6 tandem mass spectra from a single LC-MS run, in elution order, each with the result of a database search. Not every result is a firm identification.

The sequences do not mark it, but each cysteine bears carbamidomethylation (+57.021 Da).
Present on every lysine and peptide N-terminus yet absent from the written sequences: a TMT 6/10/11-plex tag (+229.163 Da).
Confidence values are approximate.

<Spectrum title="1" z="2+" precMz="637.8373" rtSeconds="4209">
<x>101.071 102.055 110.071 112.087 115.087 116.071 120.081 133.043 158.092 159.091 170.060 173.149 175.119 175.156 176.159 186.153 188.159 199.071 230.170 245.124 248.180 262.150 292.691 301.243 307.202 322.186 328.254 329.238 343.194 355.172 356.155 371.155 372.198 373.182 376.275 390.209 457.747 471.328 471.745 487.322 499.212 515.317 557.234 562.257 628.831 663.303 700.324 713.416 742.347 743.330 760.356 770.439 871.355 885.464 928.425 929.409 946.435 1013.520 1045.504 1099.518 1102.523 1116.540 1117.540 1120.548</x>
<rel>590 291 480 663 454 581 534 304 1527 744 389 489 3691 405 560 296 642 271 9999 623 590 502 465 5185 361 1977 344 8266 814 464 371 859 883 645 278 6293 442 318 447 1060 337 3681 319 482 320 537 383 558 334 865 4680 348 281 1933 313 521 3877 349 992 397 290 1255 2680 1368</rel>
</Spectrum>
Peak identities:
- 230.170: cleaved tag
- 329.238: b1
- 390.209: y3
- 301.243: a1
- 760.356: y7
- 946.435: y8
- 175.119: y1
- 515.317: b2
- 885.464: b6
- 158.092: y1-NH3
- 487.322: a2
- 372.198: y3-H2O
- 743.330: y7-NH3
- 371.155: PTGD internal
- 159.091: W immonium
- 112.087: R-NH3 immonium
- 373.182: y3-NH3
- 245.124: y2-NH3
- 101.071: Q immonium
- 713.416: b4
- 663.303: y6
- 929.409: y8-NH3
- 262.150: y2
- 562.257: y5
- 1013.520: b7
- 770.439: b5
- 499.212: PTGDQ internal
- 742.347: y7-H2O
- 628.831: precursor-H2O++
- 928.425: y8-H2O
Matches:
  VWPTGDQSR (prob. 0.99)
Error: -1.4 ppm

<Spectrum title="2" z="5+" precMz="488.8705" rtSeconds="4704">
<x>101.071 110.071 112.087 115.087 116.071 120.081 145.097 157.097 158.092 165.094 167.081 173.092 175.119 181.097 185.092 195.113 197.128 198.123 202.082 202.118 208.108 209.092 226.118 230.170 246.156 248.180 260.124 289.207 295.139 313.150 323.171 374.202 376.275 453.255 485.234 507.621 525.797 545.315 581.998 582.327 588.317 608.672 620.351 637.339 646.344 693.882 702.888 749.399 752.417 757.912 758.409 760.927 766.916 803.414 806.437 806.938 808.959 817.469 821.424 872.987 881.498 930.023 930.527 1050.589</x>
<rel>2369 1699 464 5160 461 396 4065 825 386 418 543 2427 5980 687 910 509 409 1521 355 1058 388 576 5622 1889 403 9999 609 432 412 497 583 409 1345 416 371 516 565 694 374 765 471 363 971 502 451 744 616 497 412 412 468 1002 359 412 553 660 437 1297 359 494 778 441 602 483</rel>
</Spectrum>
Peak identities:
- 175.119: y1
- 101.071: Q immonium
- 230.170: cleaved tag
- 110.071: H immonium
- 202.118: y3++
- 693.882: y12-H2O++
- 806.938: y14-H2O++ 13C
- 702.888: y12++
- 323.171: PQP internal
- 806.437: y14-H2O++
- 637.339: y11-H2O++
- 313.150: SPQ internal
- 758.409: y13-NH3++
- 112.087: R-NH3 immonium
- 646.344: y11++
- 757.912: y13-H2O++
- 295.139: SPQ-H2O internal
- 803.414: y7-H2O
- 158.092: y1-NH3
- 821.424: y7
- 766.916: y13++
Matches:
  TASPQPPQLSNLRPPSHIDR (prob. 0.90)
Error: -1.0 ppm

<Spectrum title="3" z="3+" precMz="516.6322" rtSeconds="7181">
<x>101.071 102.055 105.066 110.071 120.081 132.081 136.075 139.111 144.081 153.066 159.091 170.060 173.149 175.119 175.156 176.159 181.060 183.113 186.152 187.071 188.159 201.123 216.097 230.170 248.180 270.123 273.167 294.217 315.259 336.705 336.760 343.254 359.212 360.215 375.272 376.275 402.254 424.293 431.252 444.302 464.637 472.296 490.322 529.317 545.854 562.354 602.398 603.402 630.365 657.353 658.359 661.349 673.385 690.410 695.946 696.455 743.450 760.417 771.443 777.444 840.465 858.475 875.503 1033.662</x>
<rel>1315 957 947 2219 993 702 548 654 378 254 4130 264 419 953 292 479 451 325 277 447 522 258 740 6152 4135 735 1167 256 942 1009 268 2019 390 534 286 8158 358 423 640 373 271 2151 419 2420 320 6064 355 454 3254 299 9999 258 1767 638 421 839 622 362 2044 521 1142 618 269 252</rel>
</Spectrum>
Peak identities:
- 658.359: b4
- 376.275: y1
- 230.170: cleaved tag
- 562.354: y2
- 159.091: W immonium
- 630.365: a4
- 529.317: b3
- 472.296: b2
- 771.443: b5
- 343.254: b1
- 673.385: y3-NH3
- 101.071: Q immonium
- 273.167: y2-NH3++
- 840.465: b6-H2O
- 102.055: E immonium
- 315.259: a1
- 216.097: SQ internal
- 690.410: y3
- 743.450: a5
- 858.475: b6
- 777.444: y4
- 187.071: EG internal
- 444.302: a2
- 760.417: y4-NH3
- 183.113: LS-H2O internal
- 201.123: LS internal
Matches:
  LEGELSQWK (prob. 0.99)
Error: -0.9 ppm

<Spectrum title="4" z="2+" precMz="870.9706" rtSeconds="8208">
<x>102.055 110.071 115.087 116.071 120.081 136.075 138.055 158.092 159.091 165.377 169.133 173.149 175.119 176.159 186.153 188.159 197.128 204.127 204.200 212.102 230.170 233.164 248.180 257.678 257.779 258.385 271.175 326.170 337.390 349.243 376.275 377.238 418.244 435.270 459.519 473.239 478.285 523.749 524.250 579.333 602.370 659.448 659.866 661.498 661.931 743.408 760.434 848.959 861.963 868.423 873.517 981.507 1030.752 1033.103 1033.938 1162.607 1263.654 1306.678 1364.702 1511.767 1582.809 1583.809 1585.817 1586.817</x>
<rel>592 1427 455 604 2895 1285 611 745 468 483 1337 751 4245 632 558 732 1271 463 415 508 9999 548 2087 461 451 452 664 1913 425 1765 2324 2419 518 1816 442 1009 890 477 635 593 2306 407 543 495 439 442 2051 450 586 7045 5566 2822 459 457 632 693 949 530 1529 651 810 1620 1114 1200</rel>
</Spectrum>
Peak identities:
- 230.170: cleaved tag
- 868.423: b6
- 873.517: y7
- 175.119: y1
- 120.081: F immonium
- 981.507: b7
- 377.238: b1
- 760.434: y6
- 326.170: DIP internal
- 435.270: y3
- 349.243: a1
- 1364.702: y12
- 169.133: PV-CO internal
- 197.128: PV internal
- 473.239: PVEF internal
- 1263.654: y11
- 478.285: b2
- 158.092: y1-NH3
- 1162.607: y10
- 271.175: y2-NH3
- 579.333: b3
- 102.055: E immonium
- 861.963: precursor-H2O++
- 1306.678: b10
- 418.244: y3-NH3
- 743.408: y6-NH3
Matches:
  FTTSSDIPVEFIR (prob. 0.99)
Error: -1.7 ppm

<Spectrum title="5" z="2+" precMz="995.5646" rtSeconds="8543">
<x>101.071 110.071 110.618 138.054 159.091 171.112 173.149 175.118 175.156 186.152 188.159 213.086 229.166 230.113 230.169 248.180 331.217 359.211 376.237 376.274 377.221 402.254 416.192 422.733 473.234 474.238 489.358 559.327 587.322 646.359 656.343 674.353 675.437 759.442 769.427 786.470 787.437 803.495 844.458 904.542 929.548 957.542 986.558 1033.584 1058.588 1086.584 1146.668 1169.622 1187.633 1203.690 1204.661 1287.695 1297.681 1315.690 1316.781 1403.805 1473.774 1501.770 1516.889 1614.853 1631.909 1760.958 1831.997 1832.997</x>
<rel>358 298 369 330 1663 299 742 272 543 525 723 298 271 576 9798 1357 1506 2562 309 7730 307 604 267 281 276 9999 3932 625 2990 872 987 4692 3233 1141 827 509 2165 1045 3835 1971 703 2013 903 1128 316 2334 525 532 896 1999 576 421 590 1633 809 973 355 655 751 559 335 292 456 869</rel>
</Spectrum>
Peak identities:
- 474.238: b2
- 230.169: cleaved tag
- 376.274: y1
- 674.353: b4
- 489.358: y2
- 844.458: b6
- 675.437: y3
- 587.322: b3
- 359.211: b1
- 1086.584: b8
- 787.437: b5
- 957.542: b7
- 1203.690: y8
- 904.542: y5
- 159.091: W immonium
- 1315.690: b10
- 331.217: a1
- 759.442: a5
- 1033.584: y6
- 803.495: y4
- 656.343: b4-H2O
- 1403.805: y10
- 986.558: precursor-H2O++
- 1187.633: b9
- 646.359: a4
- 769.427: b5-H2O
- 1316.781: y9
- 1516.889: y11
- 929.548: a7
- 1501.770: b11
- 559.327: a3
- 1297.681: b10-H2O
- 230.113: TQ internal
- 1614.853: b12
- 1169.622: b9-H2O
- 1146.668: y7
- 786.470: y4-NH3
- 1287.695: a10
- 101.071: Q immonium
- 1473.774: a11
- 1631.909: y12
- 1058.588: a8
- 171.112: LG internal
- 416.192: TQW internal
Matches:
  EDLSLGLETQWLK (prob. 0.50)
  EDISLGLETQWLK (prob. 0.50)

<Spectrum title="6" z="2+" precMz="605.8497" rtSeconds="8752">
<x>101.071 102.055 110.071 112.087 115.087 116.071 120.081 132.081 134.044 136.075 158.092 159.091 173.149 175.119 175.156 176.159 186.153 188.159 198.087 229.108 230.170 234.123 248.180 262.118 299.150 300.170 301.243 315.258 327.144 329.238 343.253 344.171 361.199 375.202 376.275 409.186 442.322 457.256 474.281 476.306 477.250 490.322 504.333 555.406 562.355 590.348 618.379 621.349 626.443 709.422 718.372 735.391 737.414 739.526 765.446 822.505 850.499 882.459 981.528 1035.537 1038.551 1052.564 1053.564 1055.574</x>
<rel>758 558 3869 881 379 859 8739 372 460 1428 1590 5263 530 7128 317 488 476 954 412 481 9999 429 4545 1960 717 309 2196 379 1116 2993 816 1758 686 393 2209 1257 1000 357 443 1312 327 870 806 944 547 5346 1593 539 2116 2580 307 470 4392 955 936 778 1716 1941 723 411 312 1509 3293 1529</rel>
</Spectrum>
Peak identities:
- 230.170: cleaved tag
- 120.081: F immonium
- 175.119: y1
- 590.348: b3
- 159.091: W immonium
- 737.414: b4
- 329.238: b1
- 709.422: a4
- 301.243: a1
- 262.118: FN internal
- 882.459: y6
- 344.171: y2-NH3
- 850.499: b5
- 158.092: y1-NH3
- 476.306: b2
- 409.186: FNF internal
- 112.087: R-NH3 immonium
- 822.505: a5
- 361.199: y2
- 562.355: a3
- 621.349: y4
- 735.391: y5
- 474.281: y3
- 234.123: FN-CO internal
- 375.202: NFL internal
- 457.256: y3-NH3
- 300.170: LW internal
- 718.372: y5-NH3
Matches:
  VFNFLWR (prob. 0.99)
Error: -1.1 ppm

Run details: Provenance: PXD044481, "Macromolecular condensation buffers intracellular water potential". The biological material was derived from Mus musculus. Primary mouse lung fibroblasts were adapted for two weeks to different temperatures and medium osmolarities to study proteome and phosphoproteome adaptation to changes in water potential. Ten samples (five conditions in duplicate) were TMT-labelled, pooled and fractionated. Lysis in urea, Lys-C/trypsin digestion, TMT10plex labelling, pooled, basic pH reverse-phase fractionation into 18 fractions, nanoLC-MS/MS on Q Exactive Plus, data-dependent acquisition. Sample details: material: primary lung fibroblasts; tmt channels: control, hypoosmotic, hyperosmotic, low temperature, high temperature (duplicates) mixed in one run. Digested with trypsin. Peptides were fragmented with HCD.